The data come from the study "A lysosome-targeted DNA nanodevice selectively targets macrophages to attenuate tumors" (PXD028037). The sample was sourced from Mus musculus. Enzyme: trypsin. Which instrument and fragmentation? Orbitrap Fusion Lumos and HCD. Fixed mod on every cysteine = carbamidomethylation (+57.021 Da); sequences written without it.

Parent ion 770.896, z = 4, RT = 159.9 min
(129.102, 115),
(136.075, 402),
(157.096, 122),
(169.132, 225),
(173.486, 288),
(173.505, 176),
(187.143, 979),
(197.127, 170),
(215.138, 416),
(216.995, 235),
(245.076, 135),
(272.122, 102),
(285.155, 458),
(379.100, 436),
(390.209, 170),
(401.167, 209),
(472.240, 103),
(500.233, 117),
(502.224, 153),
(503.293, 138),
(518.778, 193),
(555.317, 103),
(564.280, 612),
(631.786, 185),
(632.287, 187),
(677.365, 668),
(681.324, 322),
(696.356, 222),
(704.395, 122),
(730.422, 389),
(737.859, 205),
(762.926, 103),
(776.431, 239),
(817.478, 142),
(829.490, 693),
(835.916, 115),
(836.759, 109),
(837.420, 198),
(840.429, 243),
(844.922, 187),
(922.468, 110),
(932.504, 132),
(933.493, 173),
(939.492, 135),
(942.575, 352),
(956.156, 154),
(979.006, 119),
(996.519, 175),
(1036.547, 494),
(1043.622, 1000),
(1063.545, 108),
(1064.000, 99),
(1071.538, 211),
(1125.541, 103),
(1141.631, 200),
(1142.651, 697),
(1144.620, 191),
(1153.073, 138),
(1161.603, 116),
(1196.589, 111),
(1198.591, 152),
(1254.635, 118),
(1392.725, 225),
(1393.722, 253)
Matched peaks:
129.10,y1-H2O
136.08,Y immonium
187.14,a2
197.13,b2-H2O
215.14,b2
555.32,b6-H2O
564.28,y5
677.37,y6
776.43,y7
835.92,b17-H2O(2+)
836.76,y24(3+)
844.92,b17(2+)
922.47,y27(3+)
939.49,y8
956.16,y28(3+)
996.52,y9
1071.54,b22(2+)
1125.54,y10
1153.07,b23(2+)
1196.59,y11
1254.64,y24(2+)
1392.73,y13
1393.72,y13 isotope
Candidates, best first:
1. TLTGTVIDSGDGVTHVIPVAEGYVIGSCIK plus a sodium ion in place of a proton (+21.982 Da), site not determined 0.40